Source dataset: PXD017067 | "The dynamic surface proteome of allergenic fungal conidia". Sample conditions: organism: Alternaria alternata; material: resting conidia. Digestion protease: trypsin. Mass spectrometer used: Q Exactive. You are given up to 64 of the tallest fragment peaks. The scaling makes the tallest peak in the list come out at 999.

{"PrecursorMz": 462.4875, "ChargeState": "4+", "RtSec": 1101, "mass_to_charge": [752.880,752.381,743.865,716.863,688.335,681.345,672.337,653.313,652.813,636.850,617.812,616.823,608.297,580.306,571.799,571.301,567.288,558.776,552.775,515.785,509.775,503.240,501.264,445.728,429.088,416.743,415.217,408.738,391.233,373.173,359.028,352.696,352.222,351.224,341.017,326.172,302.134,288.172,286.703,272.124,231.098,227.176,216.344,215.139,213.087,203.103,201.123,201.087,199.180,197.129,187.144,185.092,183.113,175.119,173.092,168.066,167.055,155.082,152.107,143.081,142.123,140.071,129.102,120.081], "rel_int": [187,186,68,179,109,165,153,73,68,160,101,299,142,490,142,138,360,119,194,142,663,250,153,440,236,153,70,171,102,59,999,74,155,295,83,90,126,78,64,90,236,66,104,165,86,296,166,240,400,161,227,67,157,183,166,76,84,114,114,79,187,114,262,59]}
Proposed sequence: LTEAAEVDGEERRPFK
Chance of being right: 99%
Next best: n/a
Elemental formula: C79H127N23O28; Calculated monoisotopic mass: 1845.9221 Da; Precursor mass error: -0.6 ppm; Bond coverage: 10 of 15; From protein: 60S ribosomal protein (AA0117_g7267, A0A177DFZ5); Measured neutral mass: 1845.921 Da; Peptide ends: one end was not made by the enzyme; Order not fixed by the main ion series: L1-T2, G9-E10, P14-K16
Matched peaks:
  391.233 y_3
  352.222 y_5^2
  416.743 y_6^2
  509.775 y_8^2
  567.288 y_9^2
  616.823 y_10^2
  681.345 y_11^2
  716.863 y_12^2
  752.381 y_13^2
  215.139 b_2
  415.217 b_4
  129.102 y_1-H2O
  501.264 y_8-NH3^2
  558.776 y_9-NH3^2
  672.337 y_11-H2O^2
  743.865 y_13-NH3^2
  197.129 b_2-H2O
  326.172 b_3-H2O
  187.144 a_2
  272.124 internal EAA
  302.134 internal TEA
  373.173 internal TEAA
  120.081 imm. F
  752.880 y_13^2+i